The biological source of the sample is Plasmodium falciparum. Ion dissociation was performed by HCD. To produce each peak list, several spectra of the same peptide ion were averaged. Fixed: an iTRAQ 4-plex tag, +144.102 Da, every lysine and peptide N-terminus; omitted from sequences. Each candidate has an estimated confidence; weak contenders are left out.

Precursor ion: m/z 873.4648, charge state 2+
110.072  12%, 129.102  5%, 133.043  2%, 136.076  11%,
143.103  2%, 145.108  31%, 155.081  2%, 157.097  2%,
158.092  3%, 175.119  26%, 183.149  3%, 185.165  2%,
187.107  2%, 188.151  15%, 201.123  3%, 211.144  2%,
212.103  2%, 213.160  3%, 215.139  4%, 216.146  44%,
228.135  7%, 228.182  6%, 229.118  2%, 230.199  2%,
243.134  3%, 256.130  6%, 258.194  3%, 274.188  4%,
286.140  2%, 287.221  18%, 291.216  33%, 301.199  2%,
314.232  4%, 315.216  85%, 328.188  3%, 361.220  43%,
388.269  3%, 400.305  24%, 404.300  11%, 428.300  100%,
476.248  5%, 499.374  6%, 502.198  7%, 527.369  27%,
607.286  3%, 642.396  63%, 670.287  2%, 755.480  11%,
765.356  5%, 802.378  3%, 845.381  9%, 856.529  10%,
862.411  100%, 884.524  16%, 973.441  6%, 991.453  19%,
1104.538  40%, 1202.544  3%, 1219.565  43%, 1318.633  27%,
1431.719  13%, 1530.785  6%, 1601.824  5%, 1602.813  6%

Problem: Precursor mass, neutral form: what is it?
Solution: Neutral mass = 2 × (m/z − 1.00728) = 1744.915 Da.

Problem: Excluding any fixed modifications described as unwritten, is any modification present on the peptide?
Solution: Negative.

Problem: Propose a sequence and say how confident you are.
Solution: {"AVLVDLEPGTMDSVR": 0.99}

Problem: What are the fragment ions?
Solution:
m/z 428.300: b3
m/z 862.411: y8
m/z 315.216: b2
m/z 642.396: b5
m/z 216.146: b1
m/z 361.220: y3
m/z 1219.565: y11
m/z 1104.538: y10
m/z 145.108: tag ion
m/z 527.369: b4
m/z 1318.633: y12
m/z 175.119: y1
m/z 400.305: a3
m/z 991.453: y9
m/z 287.221: a2
m/z 884.524: b7
m/z 188.151: a1
m/z 1431.719: y13
m/z 755.480: b6
m/z 856.529: a7
m/z 845.381: y8-NH3
m/z 502.198: int PGTMD
m/z 1530.785: y14
m/z 499.374: a4
m/z 973.441: y9-H2O
m/z 256.130: int PGT
m/z 765.356: y7
m/z 476.248: y4
m/z 274.188: y2
m/z 215.139: int LE-CO
m/z 201.123: int DL-CO
m/z 1202.544: y11-NH3
m/z 158.092: y1-NH3
m/z 213.160: int VL
m/z 328.188: int LVD
m/z 607.286: y5
m/z 243.134: int LE
m/z 185.165: int VL-CO
m/z 229.118: int DL
m/z 187.107: int SV
m/z 155.081: int PG

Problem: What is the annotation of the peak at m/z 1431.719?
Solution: m/z 1431.719 represents y13, namely the last 13 residues (LVDLEPGTMDSVR), charge 1+.

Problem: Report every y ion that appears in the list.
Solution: y1, y2, y3, y4, y5, y7, y8, y9, y10, y11, y12, y13 and y14.